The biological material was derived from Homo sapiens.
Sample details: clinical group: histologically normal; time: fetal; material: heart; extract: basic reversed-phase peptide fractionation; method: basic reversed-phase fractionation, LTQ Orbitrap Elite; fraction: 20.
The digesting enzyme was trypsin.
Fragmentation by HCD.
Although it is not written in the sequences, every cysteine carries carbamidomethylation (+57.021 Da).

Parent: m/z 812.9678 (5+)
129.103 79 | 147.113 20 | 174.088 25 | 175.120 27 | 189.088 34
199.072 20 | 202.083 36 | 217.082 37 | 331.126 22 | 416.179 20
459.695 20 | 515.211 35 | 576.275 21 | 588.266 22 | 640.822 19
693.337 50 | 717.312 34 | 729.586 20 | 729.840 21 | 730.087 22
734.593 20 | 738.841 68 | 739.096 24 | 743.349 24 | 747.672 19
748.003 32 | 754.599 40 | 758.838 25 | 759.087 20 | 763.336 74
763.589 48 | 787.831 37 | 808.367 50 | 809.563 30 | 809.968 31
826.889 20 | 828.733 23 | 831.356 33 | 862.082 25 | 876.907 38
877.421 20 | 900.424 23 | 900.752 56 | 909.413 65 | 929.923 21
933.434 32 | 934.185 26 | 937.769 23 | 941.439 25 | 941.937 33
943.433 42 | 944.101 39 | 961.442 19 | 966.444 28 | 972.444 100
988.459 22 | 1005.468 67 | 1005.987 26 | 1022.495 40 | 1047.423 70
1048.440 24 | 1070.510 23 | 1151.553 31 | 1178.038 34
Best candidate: NSEKEQDSEVSEDTKSEEKETEENKELTDTCKER
Match confidence: very strong
Elemental formula: C160H262N46O75S; Explained intensity: 52%; Bond coverage: 20 of 33; Source protein: SWI/SNF complex subunit SMARCC1 (SMARCC1, Q92922); Location: 815-848; Protein's organism: Homo sapiens; Precursor neutral mass: 4059.803 Da; Order not fixed by the main ion series: N1-S2, K4-E5, Q6-D7, T14-K15, S16-E18, T21-K25, T30-E33
Explained peaks:
175.120 y1
693.337 y5
808.367 y6
909.413 y7
1022.495 y8
1151.553 y9
576.275 y9^2+
876.907 y14^2+
941.439 y15^2+
1005.468 y16^2+
1178.038 y19^2+
862.082 y21^3+
900.424 y22^3+
943.433 y23^3+
972.444 y24^3+
202.083 b2
331.126 b3
588.266 b5
831.356 b7
416.179 b7^2+
459.695 b8^2+
1047.423 b9
515.211 b9-H2O^2+
174.088 a2
809.563 parent-NH3^5+
189.088 int(SE-CO)
199.072 int(SE-H2O)
217.082 int(SE)
900.752 y22^3+ 13C
941.937 y15^2+ 13C